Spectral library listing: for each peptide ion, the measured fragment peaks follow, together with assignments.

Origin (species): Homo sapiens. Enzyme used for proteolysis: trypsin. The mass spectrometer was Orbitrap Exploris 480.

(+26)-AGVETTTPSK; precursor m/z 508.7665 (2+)
127.087 243 a(2)
130.086 21 y(1)-17
147.113 53 y(1)
155.090 999
183.113 76
185.092 47 int PS
201.123 17 int VE-28
203.103 18 int TT
213.087 10
216.134 21 y(2)-18
226.154 55 a(3)
229.118 25 int VE
234.145 64 y(2)
254.150 145 b(3)
286.140 17 int GVE
313.181 55
331.198 462 y(3)
355.197 24 a(4)
383.192 66 b(4)
397.172 20
415.191 32
432.245 81 y(4)
466.230 27 b(5)-18
484.240 15 b(5)
499.760 14 precursor-18^2+
533.293 70 y(5)
549.267 27
561.300 11
616.329 18 y(6)-18
634.340 262 y(6)
662.346 26
701.347 12
719.356 15
727.363 28
745.373 155 y(7)-18
763.383 499 y(7)
773.375 12
791.388 26
862.451 126 y(8)
919.472 12 y(9)
Estimated confidence: high, 90%